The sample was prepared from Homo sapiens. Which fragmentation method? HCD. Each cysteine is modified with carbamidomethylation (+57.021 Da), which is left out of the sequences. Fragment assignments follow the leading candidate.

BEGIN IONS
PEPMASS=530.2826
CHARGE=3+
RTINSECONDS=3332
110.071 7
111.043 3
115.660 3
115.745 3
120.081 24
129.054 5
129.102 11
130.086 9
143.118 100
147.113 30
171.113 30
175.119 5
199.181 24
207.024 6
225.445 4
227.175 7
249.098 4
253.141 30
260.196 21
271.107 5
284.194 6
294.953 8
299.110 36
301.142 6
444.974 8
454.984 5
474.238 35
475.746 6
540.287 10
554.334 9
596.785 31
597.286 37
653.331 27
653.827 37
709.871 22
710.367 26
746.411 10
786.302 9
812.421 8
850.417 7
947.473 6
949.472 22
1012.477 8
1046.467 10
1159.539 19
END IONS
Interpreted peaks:
a2: 143.118
y9++ 13C: 597.286
y9++: 596.785
b2: 171.113
y1: 147.113
y10++: 653.331
y11++ 13C: 710.367
internal LL-CO: 199.181
imm(F): 120.081
y11++: 709.871
y7: 949.472
y2: 260.196
y1-H2O: 129.102
y4: 554.334
y1-NH3: 130.086
y6: 812.421
internal LL: 227.175
imm(H): 110.071
b3: 284.194
Interpretation: GLLLDQHEEFFIK, firm
Elemental formula: C75H113N17O21; Share of listed intensity explained: 61%; Backbone bonds with an ion: 8 of 12; Organism: Homo sapiens; Precursor neutral mass: 1587.826 Da; Residues whose order the peaks leave open: G1-L2, D5-Q6